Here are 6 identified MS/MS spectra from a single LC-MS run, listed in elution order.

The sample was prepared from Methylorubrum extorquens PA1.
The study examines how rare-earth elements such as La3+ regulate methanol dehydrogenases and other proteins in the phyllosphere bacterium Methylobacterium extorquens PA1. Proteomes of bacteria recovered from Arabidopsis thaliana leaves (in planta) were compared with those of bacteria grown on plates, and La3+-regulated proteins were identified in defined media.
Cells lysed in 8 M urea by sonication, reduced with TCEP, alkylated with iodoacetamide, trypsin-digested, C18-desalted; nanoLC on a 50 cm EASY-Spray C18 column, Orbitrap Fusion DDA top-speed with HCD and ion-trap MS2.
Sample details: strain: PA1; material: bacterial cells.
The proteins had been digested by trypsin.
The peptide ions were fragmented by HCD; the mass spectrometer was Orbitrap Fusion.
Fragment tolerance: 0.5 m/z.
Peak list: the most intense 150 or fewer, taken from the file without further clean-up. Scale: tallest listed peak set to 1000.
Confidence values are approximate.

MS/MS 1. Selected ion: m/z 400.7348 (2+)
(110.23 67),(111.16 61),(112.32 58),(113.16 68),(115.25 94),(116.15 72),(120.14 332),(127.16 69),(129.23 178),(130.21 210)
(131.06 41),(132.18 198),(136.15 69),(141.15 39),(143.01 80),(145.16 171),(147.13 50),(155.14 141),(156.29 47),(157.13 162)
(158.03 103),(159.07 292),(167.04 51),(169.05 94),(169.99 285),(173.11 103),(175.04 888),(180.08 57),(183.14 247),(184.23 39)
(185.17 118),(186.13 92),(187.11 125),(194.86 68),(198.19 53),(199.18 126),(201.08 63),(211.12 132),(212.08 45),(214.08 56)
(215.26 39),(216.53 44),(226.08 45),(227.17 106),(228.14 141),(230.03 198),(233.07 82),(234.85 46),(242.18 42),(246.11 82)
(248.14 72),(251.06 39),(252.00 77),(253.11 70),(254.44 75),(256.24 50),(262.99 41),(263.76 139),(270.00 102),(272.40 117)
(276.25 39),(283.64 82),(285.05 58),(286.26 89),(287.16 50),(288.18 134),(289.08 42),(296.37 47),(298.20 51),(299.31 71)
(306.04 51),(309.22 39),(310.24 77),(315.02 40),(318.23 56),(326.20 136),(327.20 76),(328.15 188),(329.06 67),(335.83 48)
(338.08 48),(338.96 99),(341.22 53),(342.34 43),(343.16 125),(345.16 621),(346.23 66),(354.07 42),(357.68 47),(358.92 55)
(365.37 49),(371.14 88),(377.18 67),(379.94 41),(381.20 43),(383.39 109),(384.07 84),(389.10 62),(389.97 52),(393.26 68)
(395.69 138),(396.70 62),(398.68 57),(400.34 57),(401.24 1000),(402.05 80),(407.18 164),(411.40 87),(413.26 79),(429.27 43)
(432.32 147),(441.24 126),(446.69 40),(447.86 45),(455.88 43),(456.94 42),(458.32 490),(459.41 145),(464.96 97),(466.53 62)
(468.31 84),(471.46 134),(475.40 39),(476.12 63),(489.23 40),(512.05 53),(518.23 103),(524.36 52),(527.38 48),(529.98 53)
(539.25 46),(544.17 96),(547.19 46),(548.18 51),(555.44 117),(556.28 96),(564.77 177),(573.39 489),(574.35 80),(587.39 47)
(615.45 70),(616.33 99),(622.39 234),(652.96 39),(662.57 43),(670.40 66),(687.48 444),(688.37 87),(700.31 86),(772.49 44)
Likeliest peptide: LNDLGLR
Match confidence: confident, 99%
Lower-ranked matches: none
Annotation: 157.13 (y1-H2O), 175.04 (y1), 211.12 (b2-NH3), 228.14 (b2), 288.18 (y2), 326.20 (b3-NH3), 343.16 (b3), 345.16 (y3), 458.32 (y4), 459.41 (y4 13C), 573.39 (y5), 574.35 (y5 13C), 687.48 (y6), 688.37 (y6 13C)

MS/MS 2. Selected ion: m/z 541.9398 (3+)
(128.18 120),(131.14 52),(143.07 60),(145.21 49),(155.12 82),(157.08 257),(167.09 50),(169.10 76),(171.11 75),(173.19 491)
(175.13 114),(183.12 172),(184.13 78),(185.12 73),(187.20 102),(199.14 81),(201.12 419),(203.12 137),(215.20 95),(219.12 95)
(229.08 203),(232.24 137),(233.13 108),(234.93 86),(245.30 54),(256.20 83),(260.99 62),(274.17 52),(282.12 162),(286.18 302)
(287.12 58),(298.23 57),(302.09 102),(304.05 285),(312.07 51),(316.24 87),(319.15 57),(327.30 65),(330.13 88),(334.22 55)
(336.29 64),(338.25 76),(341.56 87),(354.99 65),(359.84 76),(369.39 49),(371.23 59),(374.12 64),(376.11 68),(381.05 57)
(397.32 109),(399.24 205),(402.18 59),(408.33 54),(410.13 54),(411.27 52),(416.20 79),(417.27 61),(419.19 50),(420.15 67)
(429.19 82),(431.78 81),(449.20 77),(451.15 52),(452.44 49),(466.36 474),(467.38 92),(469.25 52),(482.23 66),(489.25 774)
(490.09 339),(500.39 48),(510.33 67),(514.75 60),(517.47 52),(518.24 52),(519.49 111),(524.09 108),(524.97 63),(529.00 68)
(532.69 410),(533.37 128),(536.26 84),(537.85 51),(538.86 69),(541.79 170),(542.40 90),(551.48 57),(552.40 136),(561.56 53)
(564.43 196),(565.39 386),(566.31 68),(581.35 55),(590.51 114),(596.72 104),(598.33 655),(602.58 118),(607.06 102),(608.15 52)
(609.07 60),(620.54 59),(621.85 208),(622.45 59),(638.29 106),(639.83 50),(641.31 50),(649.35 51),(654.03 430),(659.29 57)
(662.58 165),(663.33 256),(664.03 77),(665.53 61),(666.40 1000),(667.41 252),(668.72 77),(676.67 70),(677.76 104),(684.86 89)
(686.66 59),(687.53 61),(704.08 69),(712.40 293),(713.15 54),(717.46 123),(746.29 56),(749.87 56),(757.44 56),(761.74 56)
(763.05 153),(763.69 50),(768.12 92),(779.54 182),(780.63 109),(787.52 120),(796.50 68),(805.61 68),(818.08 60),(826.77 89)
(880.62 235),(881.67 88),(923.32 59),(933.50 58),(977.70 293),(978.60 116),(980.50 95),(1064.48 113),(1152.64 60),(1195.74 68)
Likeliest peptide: VTVEMSPYDLEKGR
Match confidence: confident, 99%
Lower-ranked matches: none
Annotation: 157.08 (y1-H2O), 173.19 (a2), 175.13 (y1), 183.12 (b2-H2O), 201.12 (b2), 215.20 (y2-NH3 or b4++), 232.24 (y2), 429.19 (b4), 489.25 (y4), 490.09 (y4 13C), 532.69 (y9++), 536.26 (p-H2O+++), 598.33 (y10++), 602.58 (y5), 654.03 (y11-H2O++), 712.40 (y12++), 717.46 (y6), 763.05 (y13++), 880.62 (y7), 881.67 (y7 13C), 977.70 (y8), 978.60 (y8 13C), 1064.48 (y9), 1195.74 (y10)

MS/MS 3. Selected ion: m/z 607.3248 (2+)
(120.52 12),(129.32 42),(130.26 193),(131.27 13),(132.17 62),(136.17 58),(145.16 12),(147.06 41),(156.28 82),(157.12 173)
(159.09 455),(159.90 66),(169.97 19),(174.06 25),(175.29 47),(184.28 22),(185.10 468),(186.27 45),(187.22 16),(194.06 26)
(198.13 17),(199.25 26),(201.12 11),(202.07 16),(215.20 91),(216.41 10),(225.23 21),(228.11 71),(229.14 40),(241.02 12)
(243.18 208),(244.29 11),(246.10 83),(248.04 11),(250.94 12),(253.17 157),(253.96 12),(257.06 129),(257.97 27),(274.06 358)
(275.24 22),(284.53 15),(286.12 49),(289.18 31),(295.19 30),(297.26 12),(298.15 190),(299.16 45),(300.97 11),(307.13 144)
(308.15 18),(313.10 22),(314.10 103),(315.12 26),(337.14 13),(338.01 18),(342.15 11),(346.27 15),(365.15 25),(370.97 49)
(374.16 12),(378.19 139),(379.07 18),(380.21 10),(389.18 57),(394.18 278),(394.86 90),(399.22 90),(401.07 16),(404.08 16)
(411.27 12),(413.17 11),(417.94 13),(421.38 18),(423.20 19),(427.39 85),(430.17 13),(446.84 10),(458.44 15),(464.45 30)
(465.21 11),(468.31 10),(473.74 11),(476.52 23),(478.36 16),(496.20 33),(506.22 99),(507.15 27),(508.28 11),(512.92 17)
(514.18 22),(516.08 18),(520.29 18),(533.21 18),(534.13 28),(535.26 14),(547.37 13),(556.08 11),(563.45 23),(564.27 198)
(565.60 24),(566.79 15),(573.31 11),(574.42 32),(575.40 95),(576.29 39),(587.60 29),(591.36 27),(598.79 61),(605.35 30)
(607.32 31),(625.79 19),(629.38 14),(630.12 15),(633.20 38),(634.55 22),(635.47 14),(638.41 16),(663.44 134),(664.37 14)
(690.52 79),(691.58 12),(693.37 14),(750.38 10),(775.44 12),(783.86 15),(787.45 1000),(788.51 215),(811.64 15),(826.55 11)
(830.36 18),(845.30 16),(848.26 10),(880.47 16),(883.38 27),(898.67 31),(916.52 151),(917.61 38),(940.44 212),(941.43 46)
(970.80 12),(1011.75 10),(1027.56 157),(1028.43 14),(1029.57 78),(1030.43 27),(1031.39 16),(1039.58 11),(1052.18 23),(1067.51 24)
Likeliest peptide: LALEPDVSDVR
Match confidence: confident, 99%
Lower-ranked matches: none
Annotation: 157.12 (a2 or y1-H2O), 175.29 (y1), 185.10 (b2), 257.06 (y2-NH3), 274.06 (y2), 298.15 (b3), 389.18 (y3), 394.18 (y7++), 399.22 (a4), 427.39 (b4), 506.22 (b5-H2O or y9-H2O++), 575.40 (y5), 576.29 (y5 13C), 787.45 (y7), 788.51 (y7 13C), 916.52 (y8), 917.61 (y8 13C), 940.44 (b9), 941.43 (b9 13C), 1029.57 (y9), 1030.43 (y9 13C)

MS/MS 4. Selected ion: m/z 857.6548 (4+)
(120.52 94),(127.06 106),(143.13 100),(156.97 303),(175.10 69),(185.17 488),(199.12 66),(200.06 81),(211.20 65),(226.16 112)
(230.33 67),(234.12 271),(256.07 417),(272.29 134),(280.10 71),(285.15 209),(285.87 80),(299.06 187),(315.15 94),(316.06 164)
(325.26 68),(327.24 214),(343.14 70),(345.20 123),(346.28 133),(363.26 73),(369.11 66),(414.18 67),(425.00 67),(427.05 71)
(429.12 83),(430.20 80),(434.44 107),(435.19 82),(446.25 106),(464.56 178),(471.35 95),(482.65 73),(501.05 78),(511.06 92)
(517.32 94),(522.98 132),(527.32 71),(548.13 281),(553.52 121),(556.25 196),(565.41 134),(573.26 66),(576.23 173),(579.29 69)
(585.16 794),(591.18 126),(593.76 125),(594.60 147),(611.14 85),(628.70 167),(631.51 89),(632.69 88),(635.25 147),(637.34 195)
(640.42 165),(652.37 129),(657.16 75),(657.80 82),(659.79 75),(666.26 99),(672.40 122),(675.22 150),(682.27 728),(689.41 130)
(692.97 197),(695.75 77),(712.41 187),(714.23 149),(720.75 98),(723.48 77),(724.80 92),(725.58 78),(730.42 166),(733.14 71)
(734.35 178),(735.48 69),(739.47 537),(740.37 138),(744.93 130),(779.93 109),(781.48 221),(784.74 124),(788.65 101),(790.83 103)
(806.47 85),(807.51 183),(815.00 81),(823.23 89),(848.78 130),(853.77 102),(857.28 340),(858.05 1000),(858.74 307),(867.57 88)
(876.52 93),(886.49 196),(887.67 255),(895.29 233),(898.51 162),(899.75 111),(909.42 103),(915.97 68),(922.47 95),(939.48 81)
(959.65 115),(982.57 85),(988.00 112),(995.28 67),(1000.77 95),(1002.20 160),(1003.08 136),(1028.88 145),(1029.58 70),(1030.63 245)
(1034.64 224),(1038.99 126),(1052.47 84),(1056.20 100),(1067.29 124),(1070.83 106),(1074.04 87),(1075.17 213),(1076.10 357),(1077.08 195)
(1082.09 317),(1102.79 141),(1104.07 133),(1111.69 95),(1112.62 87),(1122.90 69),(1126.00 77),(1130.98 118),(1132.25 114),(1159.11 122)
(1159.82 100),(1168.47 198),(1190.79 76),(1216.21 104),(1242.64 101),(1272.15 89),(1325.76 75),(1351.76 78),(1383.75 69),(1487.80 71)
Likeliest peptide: IAAAAEAEGITVHKGGTYVC(cam)MEGPQFSSMAESK
Match confidence: probable, 90%
Lower-ranked matches: none
Annotation: 156.97 (a2), 185.17 (b2), 234.12 (y2), 256.07 (b3), 327.24 (b4), 363.26 (y3), 434.44 (y4), 527.32 (b6), 565.41 (y5), 585.16 (y11++), 652.37 (y6), 682.27 (b14++), 739.47 (y7), 740.37 (y7 13C), 886.49 (y8), 1000.77 (b20++), 1082.09 (y31+++), 1111.69 (y10), 1159.11 (b23++), 1168.47 (y11)

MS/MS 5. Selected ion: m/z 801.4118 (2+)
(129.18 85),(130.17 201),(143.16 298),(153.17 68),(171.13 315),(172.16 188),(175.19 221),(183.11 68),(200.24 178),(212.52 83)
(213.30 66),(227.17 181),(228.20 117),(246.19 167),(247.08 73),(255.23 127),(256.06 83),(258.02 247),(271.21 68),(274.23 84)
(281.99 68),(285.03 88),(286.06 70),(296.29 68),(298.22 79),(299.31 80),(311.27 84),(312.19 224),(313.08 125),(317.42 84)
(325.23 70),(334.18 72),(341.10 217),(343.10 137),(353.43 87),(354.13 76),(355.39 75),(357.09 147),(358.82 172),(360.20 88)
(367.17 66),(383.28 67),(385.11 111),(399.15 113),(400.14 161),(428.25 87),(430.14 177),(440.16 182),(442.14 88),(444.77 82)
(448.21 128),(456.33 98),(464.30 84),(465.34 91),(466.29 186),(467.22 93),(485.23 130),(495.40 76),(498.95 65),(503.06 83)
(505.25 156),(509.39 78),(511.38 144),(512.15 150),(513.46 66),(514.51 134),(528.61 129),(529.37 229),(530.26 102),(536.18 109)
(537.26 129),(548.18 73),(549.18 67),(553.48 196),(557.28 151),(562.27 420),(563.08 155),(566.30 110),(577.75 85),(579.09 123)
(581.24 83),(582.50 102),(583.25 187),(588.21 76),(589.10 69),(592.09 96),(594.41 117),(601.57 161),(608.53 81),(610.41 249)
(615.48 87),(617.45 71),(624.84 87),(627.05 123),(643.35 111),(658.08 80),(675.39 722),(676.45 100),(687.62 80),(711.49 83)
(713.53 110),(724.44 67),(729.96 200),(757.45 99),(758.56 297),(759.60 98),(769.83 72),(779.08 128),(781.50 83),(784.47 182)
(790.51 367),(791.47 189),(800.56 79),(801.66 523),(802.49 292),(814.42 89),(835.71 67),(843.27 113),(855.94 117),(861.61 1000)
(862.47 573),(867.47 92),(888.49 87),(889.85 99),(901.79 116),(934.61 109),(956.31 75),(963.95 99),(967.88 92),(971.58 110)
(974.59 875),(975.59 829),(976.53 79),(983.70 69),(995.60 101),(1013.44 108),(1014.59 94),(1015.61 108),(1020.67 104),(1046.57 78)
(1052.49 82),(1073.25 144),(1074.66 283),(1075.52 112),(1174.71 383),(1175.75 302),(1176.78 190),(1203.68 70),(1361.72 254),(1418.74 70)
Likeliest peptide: AVAGETVLADLGGGSER
Match confidence: confident, 99%
Lower-ranked matches: none
Annotation: 143.16 (a2), 153.17 (b2-H2O), 171.13 (b2), 175.19 (y1), 271.21 (a4), 299.31 (b4), 428.25 (b5), 448.21 (y4), 505.25 (y5), 511.38 (b6-H2O), 529.37 (b6), 530.26 (b6 13C), 562.27 (y6), 563.08 (y6 13C), 610.41 (b7-H2O), 675.39 (y7), 676.45 (y7 13C), 724.44 (b8-NH3), 790.51 (y8), 791.47 (y8 13C), 861.61 (y9), 862.47 (y9 13C), 974.59 (y10), 1174.71 (y12), 1175.75 (y12 13C)

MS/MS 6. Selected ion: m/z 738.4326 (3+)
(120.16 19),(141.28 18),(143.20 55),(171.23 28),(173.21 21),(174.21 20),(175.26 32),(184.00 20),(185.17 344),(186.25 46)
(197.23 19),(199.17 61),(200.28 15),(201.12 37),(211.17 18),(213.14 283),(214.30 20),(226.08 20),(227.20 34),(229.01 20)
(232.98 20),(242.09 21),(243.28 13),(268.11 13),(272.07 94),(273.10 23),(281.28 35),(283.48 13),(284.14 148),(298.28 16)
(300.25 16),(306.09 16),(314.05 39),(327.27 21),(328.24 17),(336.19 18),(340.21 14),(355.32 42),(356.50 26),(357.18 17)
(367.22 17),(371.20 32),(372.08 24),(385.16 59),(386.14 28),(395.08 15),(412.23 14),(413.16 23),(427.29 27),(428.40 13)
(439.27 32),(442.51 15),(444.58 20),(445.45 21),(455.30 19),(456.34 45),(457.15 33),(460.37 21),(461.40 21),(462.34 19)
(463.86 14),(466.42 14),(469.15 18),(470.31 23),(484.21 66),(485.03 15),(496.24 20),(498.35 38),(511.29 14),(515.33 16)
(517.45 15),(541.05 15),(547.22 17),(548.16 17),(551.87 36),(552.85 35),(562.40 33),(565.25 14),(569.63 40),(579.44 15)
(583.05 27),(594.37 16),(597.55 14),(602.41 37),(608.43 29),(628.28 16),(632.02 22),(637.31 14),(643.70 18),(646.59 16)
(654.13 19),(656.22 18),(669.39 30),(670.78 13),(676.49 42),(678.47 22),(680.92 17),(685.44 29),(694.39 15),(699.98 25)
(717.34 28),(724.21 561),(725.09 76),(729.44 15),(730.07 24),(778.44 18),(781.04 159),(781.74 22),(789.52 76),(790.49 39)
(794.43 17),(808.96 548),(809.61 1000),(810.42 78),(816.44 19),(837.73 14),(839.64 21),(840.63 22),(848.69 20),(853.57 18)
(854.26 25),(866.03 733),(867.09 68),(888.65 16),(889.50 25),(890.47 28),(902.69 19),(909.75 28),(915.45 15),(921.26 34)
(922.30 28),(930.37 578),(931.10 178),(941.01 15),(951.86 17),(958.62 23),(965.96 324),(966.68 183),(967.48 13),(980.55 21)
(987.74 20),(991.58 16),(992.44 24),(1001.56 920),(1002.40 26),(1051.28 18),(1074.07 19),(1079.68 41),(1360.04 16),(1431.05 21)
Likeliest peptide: LVAAELGLPFVVRPSYVLGGR
Match confidence: confident, 99%
Lower-ranked matches: none
Annotation: 175.26 (y1), 185.17 (a2), 213.14 (b2), 272.07 (y3-NH3), 284.14 (b3), 355.32 (b4), 385.16 (y4-NH3), 724.21 (y13++), 808.96 (y15++), 930.37 (y17++), 965.96 (y18++), 1001.56 (y19++)